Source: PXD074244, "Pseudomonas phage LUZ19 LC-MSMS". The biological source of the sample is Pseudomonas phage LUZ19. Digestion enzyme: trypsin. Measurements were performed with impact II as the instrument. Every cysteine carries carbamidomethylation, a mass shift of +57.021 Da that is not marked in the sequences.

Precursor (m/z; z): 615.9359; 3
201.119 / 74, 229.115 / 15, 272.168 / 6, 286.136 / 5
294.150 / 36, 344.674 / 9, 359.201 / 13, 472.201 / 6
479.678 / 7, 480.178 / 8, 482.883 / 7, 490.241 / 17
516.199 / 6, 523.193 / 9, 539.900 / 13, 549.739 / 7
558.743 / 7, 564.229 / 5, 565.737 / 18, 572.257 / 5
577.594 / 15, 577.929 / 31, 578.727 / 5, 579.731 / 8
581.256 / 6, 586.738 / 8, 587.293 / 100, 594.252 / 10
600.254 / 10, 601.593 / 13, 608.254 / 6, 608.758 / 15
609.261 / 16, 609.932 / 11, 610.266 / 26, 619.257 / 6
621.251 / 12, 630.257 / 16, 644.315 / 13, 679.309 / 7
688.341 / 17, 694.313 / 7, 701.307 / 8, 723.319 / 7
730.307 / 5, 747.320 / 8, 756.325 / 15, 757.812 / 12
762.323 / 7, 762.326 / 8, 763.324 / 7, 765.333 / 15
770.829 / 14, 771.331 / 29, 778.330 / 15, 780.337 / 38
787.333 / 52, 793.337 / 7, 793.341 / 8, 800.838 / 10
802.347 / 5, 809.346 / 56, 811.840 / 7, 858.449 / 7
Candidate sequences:
1. DLGDAVYSEGLTPMSPR with a calcium ion in place of two protons (+37.947 Da) (unlocalised) | 0.90
Protein: Major capsid protein (gp32, A9J7B7)
Location: 187-203
Identified fragments:
201.119 / 74 <a2>, 229.115 / 15 <b2>, 272.168 / 6 <y2>, 286.136 / 5 <b3>
294.150 / 36 <y5^2+>, 344.674 / 9 <y6^2+>, 359.201 / 13 <y3>, 472.201 / 6 <b5>
479.678 / 7 <n/a>, 480.178 / 8 <n/a>, 482.883 / 7 <n/a>, 490.241 / 17 <y4>
516.199 / 6 <n/a>, 523.193 / 9 <n/a>, 539.900 / 13 <y15^3+>, 549.739 / 7 <n/a>
558.743 / 7 <n/a>, 564.229 / 5 <n/a>, 565.737 / 18 <n/a>, 572.257 / 5 <n/a>
577.594 / 15 <y16^3+>, 577.929 / 31 <n/a>, 578.727 / 5 <n/a>, 579.731 / 8 <n/a>
581.256 / 6 <n/a>, 586.738 / 8 <n/a>, 587.293 / 100 <y5>, 594.252 / 10 <n/a>
600.254 / 10 <n/a>, 601.593 / 13 <n/a>, 608.254 / 6 <n/a>, 608.758 / 15 <n/a>
609.261 / 16 <n/a>, 609.932 / 11 <parent-18^3+>, 610.266 / 26 <n/a>, 619.257 / 6 <n/a>
621.251 / 12 <n/a>, 630.257 / 16 <n/a>, 644.315 / 13 <n/a>, 679.309 / 7 <n/a>
688.341 / 17 <y6>, 694.313 / 7 <n/a>, 701.307 / 8 <n/a>, 723.319 / 7 <y13^2+>
730.307 / 5 <n/a>, 747.320 / 8 <n/a>, 756.325 / 15 <n/a>, 757.812 / 12 <n/a>
762.323 / 7 <n/a>, 762.326 / 8 <n/a>, 763.324 / 7 <n/a>, 765.333 / 15 <n/a>
770.829 / 14 <n/a>, 771.331 / 29 <n/a>, 778.330 / 15 <n/a>, 780.337 / 38 <n/a>
787.333 / 52 <n/a>, 793.337 / 7 <n/a>, 793.341 / 8 <n/a>, 800.838 / 10 <y15-17^2+>
802.347 / 5 <n/a>, 809.346 / 56 <y15^2+>, 811.840 / 7 <n/a>, 858.449 / 7 <y8>